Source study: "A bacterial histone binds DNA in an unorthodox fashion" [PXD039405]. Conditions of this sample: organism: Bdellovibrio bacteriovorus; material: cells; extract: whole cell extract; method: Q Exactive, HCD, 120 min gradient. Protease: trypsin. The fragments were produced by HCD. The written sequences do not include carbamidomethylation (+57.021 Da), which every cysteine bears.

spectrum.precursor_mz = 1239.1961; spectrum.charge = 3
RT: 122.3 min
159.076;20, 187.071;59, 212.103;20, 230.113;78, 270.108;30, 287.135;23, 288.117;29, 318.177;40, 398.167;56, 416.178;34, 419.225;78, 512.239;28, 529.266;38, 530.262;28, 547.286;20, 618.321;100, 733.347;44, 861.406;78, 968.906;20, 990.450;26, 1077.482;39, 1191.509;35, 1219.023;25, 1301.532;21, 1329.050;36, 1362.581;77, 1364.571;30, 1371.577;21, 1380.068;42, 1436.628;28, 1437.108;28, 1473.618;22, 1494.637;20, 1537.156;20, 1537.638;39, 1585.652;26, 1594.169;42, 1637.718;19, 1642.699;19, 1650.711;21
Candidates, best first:
1. GETQINSDLTGYGQWEYNFQGNNSEGADAQTGNK with a sodium ion in place of a proton (+21.982 Da) (unlocalised) (confidence 90%)
Protein: Outer membrane porin F (ompF, P02931)
Residues: 69-102
Organism: Escherichia coli
Labelled peaks: 159.076 (a2), 187.071 (b2), 212.103 (int(TQ-H2O)), 230.113 (int(TQ)), 270.108 (b3-H2O), 287.135 (int(QTG)), 288.117 (b3), 318.177 (y3), 398.167 (b4-H2O), 416.178 (b4), 419.225 (y4), 512.239 (b5-NH3), 529.266 (b5), 530.262 (y5-NH3), 547.286 (y5), 618.321 (y6), 733.347 (y7), 861.406 (y9), 990.450 (y10), 1077.482 (y11), 1329.050 (y24^2+), 1362.581 (y14), 1473.618 (y15-NH3), 1537.156 (y28^2+), 1585.652 (y29-NH3^2+), 1594.169 (y29^2+), 1637.718 (y16)